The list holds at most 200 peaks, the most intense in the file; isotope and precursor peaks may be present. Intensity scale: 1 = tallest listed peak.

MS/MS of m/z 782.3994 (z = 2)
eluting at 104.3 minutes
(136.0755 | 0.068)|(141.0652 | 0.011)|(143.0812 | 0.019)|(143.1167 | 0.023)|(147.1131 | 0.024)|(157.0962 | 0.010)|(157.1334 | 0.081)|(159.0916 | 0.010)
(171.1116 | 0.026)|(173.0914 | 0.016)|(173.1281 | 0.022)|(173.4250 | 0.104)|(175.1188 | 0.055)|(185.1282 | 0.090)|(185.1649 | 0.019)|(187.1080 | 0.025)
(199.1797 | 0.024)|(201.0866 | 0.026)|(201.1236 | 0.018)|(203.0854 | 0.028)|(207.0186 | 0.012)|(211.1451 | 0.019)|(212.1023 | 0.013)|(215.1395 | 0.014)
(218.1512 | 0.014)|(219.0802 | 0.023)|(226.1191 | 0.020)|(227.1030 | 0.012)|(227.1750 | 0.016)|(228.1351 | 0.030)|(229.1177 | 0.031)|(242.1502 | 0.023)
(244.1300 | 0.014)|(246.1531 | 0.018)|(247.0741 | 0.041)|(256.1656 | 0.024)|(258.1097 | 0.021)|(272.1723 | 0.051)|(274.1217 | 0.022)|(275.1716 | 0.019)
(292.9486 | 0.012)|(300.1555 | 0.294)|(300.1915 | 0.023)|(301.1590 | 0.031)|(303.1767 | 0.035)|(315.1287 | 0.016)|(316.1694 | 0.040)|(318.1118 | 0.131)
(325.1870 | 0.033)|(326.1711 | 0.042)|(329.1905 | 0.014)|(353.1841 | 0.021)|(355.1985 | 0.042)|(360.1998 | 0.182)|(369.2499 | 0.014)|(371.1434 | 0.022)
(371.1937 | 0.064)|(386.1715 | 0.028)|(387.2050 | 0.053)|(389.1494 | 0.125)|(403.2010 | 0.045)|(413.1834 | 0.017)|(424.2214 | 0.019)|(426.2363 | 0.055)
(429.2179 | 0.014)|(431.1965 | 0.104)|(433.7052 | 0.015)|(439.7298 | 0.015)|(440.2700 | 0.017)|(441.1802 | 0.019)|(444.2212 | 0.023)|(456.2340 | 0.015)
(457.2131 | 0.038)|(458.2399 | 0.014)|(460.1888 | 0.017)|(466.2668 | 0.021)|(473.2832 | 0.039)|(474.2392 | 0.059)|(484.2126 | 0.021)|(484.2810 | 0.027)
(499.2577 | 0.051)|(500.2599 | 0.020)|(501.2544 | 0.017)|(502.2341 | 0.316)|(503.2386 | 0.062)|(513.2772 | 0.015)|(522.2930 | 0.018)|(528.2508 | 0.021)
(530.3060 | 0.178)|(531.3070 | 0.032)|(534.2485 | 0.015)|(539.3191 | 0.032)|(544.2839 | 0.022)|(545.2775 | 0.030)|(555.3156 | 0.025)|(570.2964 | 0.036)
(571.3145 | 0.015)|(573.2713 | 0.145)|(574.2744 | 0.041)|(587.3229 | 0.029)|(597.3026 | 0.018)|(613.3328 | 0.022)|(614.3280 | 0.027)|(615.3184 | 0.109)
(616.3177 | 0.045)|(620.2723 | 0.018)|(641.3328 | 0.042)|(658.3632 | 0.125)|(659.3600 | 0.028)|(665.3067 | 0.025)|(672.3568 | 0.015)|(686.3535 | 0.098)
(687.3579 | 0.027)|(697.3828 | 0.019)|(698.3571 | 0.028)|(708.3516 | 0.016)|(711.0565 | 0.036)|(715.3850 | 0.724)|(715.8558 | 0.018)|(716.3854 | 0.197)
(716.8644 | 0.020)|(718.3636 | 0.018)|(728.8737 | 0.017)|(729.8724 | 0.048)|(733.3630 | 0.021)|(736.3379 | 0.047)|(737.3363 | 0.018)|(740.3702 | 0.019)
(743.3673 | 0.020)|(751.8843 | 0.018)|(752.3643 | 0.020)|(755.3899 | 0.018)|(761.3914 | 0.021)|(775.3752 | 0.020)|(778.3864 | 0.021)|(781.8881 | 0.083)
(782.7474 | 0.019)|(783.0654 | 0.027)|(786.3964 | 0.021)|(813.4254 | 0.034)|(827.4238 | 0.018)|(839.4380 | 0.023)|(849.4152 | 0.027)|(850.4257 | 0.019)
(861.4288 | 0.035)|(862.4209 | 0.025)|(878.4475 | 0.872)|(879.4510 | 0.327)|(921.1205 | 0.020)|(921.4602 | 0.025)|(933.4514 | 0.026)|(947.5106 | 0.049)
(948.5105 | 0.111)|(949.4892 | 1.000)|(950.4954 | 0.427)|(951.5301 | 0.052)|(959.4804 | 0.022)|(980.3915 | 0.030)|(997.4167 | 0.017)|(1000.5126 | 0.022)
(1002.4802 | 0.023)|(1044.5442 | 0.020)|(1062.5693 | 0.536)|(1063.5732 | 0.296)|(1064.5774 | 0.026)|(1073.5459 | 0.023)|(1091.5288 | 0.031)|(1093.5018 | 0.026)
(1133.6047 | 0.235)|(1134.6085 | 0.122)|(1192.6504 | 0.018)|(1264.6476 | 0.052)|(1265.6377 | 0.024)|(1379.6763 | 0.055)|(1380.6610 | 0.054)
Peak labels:
- 175.1188: y_1 +R
- 246.1531: y_2 +A
- 303.1767: y_3 +G
- 360.1998: y_4 +G
- 473.2832: y_5 +I
- 530.3060: y_6 +G
- 658.3632: y_7 +Q
- 715.3850: y_8 +G
- 878.4475: y_9 +Y
- 439.7298: y_9 2+
- 949.4892: y_10 +A
- 1062.5693: y_11 +L
- 1133.6047: y_12 +A
- 1264.6476: y_13 +M
- 1379.6763: y_14 +D
- 185.1282: b_2 +AL
- 300.1555: b_3 +D
- 431.1965: b_4 +M
- 502.2341: b_5 +A
- 615.3184: b_6 +L
- 686.3535: b_7 +A
- 849.4152: b_8 +Y
- 1091.5288: b_11 +GQG
- 513.2772: y_6-NH3
- 641.3328: y_7-NH3
- 698.3571: y_8-NH3
- 861.4288: y_9-NH3
- 413.1834: b_4-H2O
- 597.3026: b_6-H2O
- 157.1334: a_2
- 403.2010: a_4
- 474.2392: a_5
- 587.3229: a_6
- 143.1167: int GI-CO
- 171.1116: int GI
- 201.1236: int LD-CO
- 203.0854: int MA
- 219.0802: int DM-CO
- 228.1351: int GIG
- 229.1177: int LD
- 247.0741: int DM
- 256.1656: int ALA
- 316.1694: int MAL
- 318.1118: int DMA
- 387.2050: int MALA
- 136.0755: immonium Y
- 301.1590: b_3 isotope
- 503.2386: b_5 isotope
- 531.3070: y_6 isotope
- 616.3177: b_6 isotope
- 687.3579: b_7 isotope
- 716.3854: y_8 isotope
- 850.4257: b_8 isotope
- 879.4510: y_9 isotope
- 950.4954: y_10 isotope
- 1063.5732: y_11 isotope
- 1064.5774: y_11 2nd isotope
- 1134.6085: y_12 isotope
Rank 1: ALDMALAYGQGIGGAR (0.99)
Mods: none; Precursor mass error: -2.1 ppm; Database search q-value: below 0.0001; Species: [Clostridium] asparagiforme; Order taken from the database: A1-L2

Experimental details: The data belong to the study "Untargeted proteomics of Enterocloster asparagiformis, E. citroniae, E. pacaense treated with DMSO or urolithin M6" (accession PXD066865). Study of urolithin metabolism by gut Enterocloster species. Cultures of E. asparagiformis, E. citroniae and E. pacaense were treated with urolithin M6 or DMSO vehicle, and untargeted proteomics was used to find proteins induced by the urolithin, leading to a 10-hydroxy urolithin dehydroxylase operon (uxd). Sample conditions: material: cell lysate; treatment: vehicle (DMSO); time: 4 h. Proteins were cut into peptides with trypsin. Instrument = Orbitrap Fusion.